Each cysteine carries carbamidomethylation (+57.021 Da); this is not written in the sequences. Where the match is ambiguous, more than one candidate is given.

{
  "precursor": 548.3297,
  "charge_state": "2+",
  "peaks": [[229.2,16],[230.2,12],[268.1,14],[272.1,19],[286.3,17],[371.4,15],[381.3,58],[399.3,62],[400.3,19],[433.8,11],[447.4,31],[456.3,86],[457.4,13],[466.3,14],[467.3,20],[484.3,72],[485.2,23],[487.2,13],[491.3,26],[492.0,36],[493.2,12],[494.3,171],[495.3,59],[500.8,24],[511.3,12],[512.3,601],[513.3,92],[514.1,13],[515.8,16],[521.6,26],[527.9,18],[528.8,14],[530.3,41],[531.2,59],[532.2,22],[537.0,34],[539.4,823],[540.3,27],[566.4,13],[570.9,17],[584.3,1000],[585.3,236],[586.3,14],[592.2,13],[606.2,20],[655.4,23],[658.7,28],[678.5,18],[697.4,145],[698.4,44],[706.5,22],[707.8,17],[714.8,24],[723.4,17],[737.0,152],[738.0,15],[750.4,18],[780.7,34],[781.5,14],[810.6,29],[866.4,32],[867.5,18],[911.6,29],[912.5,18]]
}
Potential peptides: {"LATLLPGGTPR": "99%"}
Elemental formula: C49H86N14O14; Mass error: +0.0 ppm; Share of listed intensity explained: 76%; Backbone bonds with an ion: 4 of 10
Fragment matches: 584.3 y(6), 697.4 y(7), 810.6 y(8), 911.6 y(9), 456.3 y(9)²⁺, 399.3 b(4), 512.3 b(5), 381.3 b(4)-H2O, 494.3 b(5)-H2O, 484.3 a(5), 539.4 prec-H2O²⁺, 400.3 b(4) 13C, 495.3 b(5)-H2O 13C, 513.3 b(5) 13C, 585.3 y(6) 13C, 698.4 y(7) 13C, 912.5 y(9) 13C

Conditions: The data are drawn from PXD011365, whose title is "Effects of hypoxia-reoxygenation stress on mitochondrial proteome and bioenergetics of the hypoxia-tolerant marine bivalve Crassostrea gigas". The sample was taken from Magallana gigas. Experimental condition: material: gill mitochondria; extract: phosphoprotein-enriched mitochondrial proteins. Proteins were proteolysed with trypsin. Fragment masses are of low resolution, good to about 0.5 m/z.